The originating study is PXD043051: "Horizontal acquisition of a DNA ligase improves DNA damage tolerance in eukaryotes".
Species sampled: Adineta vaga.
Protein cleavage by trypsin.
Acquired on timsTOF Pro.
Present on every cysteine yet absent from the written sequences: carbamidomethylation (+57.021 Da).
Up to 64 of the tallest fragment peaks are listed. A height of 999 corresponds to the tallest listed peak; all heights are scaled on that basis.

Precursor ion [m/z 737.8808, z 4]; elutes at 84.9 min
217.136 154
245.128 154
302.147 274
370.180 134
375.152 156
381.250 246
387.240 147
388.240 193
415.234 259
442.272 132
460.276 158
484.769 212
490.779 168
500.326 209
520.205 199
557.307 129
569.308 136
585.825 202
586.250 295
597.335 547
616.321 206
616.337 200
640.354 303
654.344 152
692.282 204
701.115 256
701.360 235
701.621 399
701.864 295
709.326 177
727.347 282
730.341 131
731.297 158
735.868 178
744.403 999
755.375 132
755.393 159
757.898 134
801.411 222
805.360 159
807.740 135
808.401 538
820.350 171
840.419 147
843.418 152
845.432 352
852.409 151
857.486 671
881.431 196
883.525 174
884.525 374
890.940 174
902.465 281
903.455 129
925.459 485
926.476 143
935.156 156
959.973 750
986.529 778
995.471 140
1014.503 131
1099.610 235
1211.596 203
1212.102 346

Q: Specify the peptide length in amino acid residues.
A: 28 residues in total.

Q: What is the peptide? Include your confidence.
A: FPGIISADTKPGGGTTDYAIEIFHEALK, 99%

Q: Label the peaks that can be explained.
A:
y(6) 744.403
y(8) 986.529
y(18)++ 959.973
y(7) 857.486
y(5) 597.335
b(17)++ 808.401
b(19)++ 925.459
y(24)+++ 845.432
b(9) 902.465
b(3) 302.147
b(4) 415.234
y(27)++++ 701.115
internal PGII 381.250
y(27)++++ isotope 701.360
y(9) 1099.610
b(8) 801.411
y(8)-H2O++ 484.769
y(10)++ 585.825
b(18)-NH3++ 881.431
y(4) 460.276
internal SADT 375.152
a(2) 217.136
b(2) 245.128
a(4) 387.240
y(23)+++ 807.740
y(4)-H2O 442.272